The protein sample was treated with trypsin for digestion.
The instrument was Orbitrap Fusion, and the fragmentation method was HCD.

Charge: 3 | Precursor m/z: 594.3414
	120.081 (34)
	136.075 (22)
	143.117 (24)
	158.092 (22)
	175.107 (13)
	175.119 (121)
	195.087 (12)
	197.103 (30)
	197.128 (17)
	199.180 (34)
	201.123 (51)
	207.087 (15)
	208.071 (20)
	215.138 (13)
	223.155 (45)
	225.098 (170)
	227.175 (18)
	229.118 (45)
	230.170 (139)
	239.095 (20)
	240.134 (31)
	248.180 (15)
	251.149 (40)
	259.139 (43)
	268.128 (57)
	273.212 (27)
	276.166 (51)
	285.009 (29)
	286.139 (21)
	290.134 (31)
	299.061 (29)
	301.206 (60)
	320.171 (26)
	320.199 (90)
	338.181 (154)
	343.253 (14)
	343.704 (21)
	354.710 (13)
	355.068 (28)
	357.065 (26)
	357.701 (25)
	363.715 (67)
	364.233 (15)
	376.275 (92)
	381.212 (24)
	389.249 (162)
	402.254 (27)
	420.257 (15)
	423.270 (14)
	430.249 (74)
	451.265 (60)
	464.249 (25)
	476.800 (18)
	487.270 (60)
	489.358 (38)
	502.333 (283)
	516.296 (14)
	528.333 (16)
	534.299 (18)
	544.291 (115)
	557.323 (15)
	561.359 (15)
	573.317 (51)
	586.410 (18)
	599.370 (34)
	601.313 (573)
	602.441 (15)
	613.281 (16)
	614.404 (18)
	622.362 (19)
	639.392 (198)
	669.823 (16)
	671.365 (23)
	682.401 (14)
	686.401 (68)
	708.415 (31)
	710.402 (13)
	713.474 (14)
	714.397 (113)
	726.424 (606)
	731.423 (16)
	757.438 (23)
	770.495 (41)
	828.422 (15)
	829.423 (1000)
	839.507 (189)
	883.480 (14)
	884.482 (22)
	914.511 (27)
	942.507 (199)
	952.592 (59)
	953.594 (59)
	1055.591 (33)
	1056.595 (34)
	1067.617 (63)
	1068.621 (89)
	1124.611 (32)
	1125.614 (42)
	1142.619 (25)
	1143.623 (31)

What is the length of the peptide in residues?
15 amino acid residues.

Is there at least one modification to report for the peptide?
Yes, record a TMT 6/10/11-plex tag on the N-terminus.

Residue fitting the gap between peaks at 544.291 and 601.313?
Taking the difference yields 57.022, in agreement with glycine (G), residue mass 57.021.

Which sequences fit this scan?
[TMT6plex]-AEGGGIDLISHIITR, 0.99

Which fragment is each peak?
[(175.119, "y1"), (276.166, "y2"), (389.249, "y3"), (502.333, "y4"), (639.392, "y5"), (320.199, "y5²⁺"), (726.424, "y6"), (363.715, "y6²⁺"), (839.507, "y7"), (420.257, "y7²⁺"), (952.592, "y8"), (476.800, "y8²⁺"), (1067.617, "y9"), (301.206, "b1"), (430.249, "b2"), (487.270, "b3"), (544.291, "b4"), (601.313, "b5"), (714.397, "b6"), (829.423, "b7"), (942.507, "b8"), (1055.591, "b9"), (1142.619, "b10"), (158.092, "y1-NH3"), (259.139, "y2-NH3"), (622.362, "y5-NH3"), (708.415, "y6-H2O"), (354.710, "y6-H2O²⁺"), (1124.611, "b10-H2O"), (273.212, "a1"), (402.254, "a2"), (516.296, "a4"), (573.317, "a5"), (686.401, "a6"), (914.511, "a8"), (197.103, "internal SH-CO"), (197.128, "internal IT-H2O"), (199.180, "internal LI-CO"), (201.123, "internal IS"), (207.087, "internal SH-H2O"), (215.138, "internal IT"), (223.155, "internal HI-CO"), (225.098, "internal SH"), (227.175, "internal LI"), (229.118, "internal ID"), (251.149, "internal HI"), (286.139, "internal GID"), (320.171, "internal ISH-H2O"), (338.181, "internal ISH"), (364.233, "internal HII"), (451.265, "internal LISH"), (230.170, "cleaved tag"), (953.594, "y8 M+1"), (1056.595, "b9 M+1"), (1125.614, "b10-H2O M+1"), (1143.623, "b10 M+1")]

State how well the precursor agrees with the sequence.
Compared with the calculated m/z (594.3421), the error amounts to -1.2 ppm.